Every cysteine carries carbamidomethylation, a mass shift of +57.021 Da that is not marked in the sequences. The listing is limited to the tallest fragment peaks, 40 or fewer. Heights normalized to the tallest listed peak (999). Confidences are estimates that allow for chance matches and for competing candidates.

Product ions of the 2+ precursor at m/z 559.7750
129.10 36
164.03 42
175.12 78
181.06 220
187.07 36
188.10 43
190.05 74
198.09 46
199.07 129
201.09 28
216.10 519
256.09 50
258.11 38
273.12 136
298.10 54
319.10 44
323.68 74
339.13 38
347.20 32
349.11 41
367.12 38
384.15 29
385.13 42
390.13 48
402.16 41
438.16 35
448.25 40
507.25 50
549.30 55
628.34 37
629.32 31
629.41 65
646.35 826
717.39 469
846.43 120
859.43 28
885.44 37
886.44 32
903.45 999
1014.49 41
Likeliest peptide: SQGEAPTTTAR
Match confidence: 99%
Modified residues: none
Precursor mass error: -0.8 ppm
Cleavages seen: 8 of 10
Taxon: Mus musculus
Observed mass: 1117.535 Da
Residues whose order the peaks leave open: S1-Q2, T9-A10
Labelled peaks:
mz,ion
175.12,y1
347.20,y3
448.25,y4
549.30,y5
646.35,y6
323.68,y6++
717.39,y7
846.43,y8
903.45,y9
216.10,b2
273.12,b3
402.16,b4
628.34,y6-H2O
629.32,y6-NH3
885.44,y9-H2O
1014.49,y10-NH3
507.25,y10-H2O++
198.09,b2-H2O
199.07,b2-NH3
256.09,b3-NH3
384.15,b4-H2O
385.13,b4-NH3
188.10,a2
187.07,internal-GE
201.09,internal-EA
258.11,internal-GEA

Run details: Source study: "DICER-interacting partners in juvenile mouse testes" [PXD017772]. The material is from Mus musculus. Recorded for this sample: material: testis lysate; time: 17-18 days postpartum; treatment: anti-DICER immunoprecipitation; extract: immunoprecipitate, on-bead trypsin digest. The enzyme used for digestion was trypsin. Measured on Q Exactive HF-X (HCD).